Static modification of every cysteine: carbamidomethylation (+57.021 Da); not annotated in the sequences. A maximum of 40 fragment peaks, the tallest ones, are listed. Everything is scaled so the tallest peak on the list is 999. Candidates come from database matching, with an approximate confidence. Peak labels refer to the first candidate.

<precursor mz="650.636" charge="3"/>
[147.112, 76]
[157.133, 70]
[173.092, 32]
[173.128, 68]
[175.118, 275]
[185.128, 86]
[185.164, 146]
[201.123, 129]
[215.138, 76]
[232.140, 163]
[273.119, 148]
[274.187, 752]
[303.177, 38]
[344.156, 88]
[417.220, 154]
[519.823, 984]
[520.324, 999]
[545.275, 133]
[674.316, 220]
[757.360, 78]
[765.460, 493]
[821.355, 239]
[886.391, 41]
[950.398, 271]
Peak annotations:
175.118  y1
232.140  y2
273.119  b3
303.177  y3
344.156  b4
417.220  y4
545.275  y5
674.316  y6
757.360  y7-CH4SO
821.355  y7
950.398  y8
Best match: ASNAGGVATSALEM(+15.99)EQNAGR, near certain, 99%
Modified residues: oxidation on M14
Matched intensity: 31%
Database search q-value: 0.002
Neutral mass: 1948.886 Da
Residues the ladder does not order: A1-N3, G5-L12

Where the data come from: The sample: organism: Homo sapiens; material: dental calculus (ancient). Cleaved with trypsin. Mass spectrometer used: Q Exactive HF.